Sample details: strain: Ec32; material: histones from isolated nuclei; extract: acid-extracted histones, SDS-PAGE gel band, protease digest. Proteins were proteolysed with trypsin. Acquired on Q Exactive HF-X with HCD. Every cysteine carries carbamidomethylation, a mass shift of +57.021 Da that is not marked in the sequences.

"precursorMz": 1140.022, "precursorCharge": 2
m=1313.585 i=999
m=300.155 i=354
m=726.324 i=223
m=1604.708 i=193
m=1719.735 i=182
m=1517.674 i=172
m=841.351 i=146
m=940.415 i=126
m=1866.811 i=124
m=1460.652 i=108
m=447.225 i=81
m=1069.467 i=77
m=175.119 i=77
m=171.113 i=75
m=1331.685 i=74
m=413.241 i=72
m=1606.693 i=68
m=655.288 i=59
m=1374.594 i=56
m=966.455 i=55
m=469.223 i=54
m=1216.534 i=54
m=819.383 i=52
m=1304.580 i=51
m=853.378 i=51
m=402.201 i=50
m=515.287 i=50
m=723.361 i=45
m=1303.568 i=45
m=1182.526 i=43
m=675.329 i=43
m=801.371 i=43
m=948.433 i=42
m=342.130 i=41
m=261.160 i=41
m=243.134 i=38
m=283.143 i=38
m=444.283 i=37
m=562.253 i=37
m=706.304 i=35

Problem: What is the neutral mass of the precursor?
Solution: First m/z − 1.00728, then × 2: 2278.029 Da.

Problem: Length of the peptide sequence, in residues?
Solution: It contains 20 residues.

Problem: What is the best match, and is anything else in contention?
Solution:
- IGELFDSGFPFEVDAGEMYR	high, 99%

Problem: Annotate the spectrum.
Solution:
b2: 171.113
y1: 175.119
internal EL: 243.134
internal LF: 261.160
b3: 300.155
b4: 413.241
internal GELF: 447.225
y3: 469.223
y5: 655.288
b6: 675.329
y6: 726.324
b8-H2O: 801.371
b8: 819.383
y7: 841.351
y8: 940.415
b9: 966.455
y9: 1069.467
y10: 1216.534
y11: 1313.585
y12: 1460.652
y13: 1517.674
y14: 1604.708
y15: 1719.735
y16: 1866.811

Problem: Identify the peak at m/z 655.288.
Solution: The peak at m/z 655.288 comes from y5, that is, the last 5 residues (GEMYR), charge 1+.

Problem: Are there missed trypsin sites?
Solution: None present.

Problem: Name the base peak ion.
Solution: mz=1313.585; ion=y11; description=the last 11 residues (PFEVDAGEMYR), charge 1+

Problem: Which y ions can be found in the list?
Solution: y1, y3, y5, y6, y7, y8, y9, y10, y11, y12, y13, y14, y15 and y16.